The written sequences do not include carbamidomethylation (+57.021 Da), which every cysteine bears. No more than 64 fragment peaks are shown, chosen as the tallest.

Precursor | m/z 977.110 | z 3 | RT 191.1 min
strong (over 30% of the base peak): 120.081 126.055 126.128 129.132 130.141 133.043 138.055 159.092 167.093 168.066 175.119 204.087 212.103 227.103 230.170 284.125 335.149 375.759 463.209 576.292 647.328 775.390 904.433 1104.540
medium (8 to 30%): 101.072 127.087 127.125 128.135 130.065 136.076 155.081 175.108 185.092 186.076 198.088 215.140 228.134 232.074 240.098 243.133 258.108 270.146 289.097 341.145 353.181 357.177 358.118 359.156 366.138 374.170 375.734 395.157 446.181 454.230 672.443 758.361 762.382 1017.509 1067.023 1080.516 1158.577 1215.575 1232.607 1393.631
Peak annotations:
175.119: y1
335.149: y2
463.209: y3
576.292: y4
647.328: y5
775.390: y6
904.433: y7
1017.509: y8
1104.540: y9
1232.607: y10
446.181: y3-NH3
758.361: y6-NH3
1215.575: y10-NH3
185.092: b2-H2O
359.156: b4-H2O
175.108: a2
284.125: int. GPE
374.170: int. PEF
101.072: imm Q
120.081: imm F
133.043: imm C(cam)
159.092: imm W
Top candidate: TTSSLACAQGPEFWCQSLEQALQCR picked at isotope +1
Estimated probability: 90%
Formula: C122H190N36O42S3; Monoisotopic mass: 2927.3000 Da; Share of listed intensity explained: 45%; Cleavages seen: 10 of 24; Species: Homo sapiens; Neutral mass: 2928.308 Da (M+1 peak)

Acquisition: The origin of the sample is Homo sapiens. Recorded for this sample: material: induced sputum supernatant. Fragmentation mode: HCD.